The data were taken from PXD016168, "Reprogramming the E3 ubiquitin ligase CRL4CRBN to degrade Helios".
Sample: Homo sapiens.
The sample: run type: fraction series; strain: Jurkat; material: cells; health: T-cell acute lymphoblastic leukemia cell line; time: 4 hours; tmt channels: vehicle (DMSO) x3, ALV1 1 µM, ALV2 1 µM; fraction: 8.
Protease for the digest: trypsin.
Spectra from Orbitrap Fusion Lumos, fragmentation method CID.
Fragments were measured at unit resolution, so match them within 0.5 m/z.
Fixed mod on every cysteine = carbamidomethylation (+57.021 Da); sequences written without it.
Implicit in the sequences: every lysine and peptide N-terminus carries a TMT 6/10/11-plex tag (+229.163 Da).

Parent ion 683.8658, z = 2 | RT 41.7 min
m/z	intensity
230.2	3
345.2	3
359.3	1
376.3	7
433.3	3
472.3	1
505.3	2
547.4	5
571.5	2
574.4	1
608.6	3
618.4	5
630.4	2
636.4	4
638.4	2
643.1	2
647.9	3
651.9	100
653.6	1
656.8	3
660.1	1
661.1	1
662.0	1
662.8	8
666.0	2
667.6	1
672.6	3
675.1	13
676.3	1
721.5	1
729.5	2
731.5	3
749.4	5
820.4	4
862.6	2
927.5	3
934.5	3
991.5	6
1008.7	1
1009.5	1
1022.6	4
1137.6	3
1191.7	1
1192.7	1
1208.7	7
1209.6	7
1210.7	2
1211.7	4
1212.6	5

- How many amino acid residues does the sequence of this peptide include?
  A total of 8 residues.

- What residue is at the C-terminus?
  K (lysine).

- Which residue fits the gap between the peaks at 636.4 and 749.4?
  A residue mass of 113.1, that of leucine or isoleucine (L/I), matches the observed gap of 113.0.

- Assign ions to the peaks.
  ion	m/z
b1	345.2
y1	376.3
y2	433.3
b2	505.3
y3	547.4
y4	618.4
b3	636.4
p-H2O²⁺	675.1
y5	731.5
b4	749.4
b5	820.4
y6	862.6
b6	934.5
b7	991.5
y7	1022.6

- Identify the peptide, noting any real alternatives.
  {"DCMLANGK": "99%"}

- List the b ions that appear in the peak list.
  b1, b2, b3, b4, b5, b6 and b7.

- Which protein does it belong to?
  Endoribonuclease Dicer (DICER1, Q9UPY3), residues 1405 to 1412.